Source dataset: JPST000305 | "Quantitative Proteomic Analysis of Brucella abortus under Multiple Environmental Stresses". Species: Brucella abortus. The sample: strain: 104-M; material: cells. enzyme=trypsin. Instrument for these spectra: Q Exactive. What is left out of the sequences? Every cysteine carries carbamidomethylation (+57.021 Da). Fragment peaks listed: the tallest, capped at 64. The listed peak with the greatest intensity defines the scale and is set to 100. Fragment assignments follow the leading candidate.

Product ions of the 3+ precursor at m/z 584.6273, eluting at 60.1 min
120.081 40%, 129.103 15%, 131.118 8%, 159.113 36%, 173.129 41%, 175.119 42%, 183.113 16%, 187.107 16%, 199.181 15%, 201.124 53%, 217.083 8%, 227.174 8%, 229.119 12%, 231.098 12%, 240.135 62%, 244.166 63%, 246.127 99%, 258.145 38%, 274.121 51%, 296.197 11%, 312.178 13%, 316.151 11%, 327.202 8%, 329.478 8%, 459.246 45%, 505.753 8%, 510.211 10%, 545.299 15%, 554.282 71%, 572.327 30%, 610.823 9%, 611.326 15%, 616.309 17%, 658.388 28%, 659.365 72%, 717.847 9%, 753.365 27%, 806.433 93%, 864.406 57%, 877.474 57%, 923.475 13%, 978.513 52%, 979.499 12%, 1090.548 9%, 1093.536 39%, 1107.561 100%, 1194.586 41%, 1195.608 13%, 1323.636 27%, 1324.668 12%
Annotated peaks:
mz,ion
175.119,y1 +R
312.178,y2 +H
459.246,y3 +F
572.327,y4 +L
659.365,y5 +S
806.433,y6 +F
877.474,y7 +A
978.513,y8 +T
1093.536,y9 +D
1194.586,y10 +T
1323.636,y11 +E
201.124,b2 +IS
717.847,y12-H2O²⁺
183.113,b2-H2O
173.129,a2
159.113,internal SV-CO
187.107,internal SV
217.083,internal TD
229.119,internal VE
231.098,internal ET
316.151,internal SVE
120.081,imm F
Top hit: ISVEETDTAFSLFHR, 0.99
Modifications: none | Molecular formula: C78H118N20O26 | Precursor error: +4.3 ppm | Intensity explained: 49% | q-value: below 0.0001 | Protein match: GDP-perosamine N-formyltransferase (wbkC, Q2YML4) | Position in protein: 153-167 | Precursor neutral mass: 1750.860 Da | Order not shown by the fragments: I1-S2, V3-E4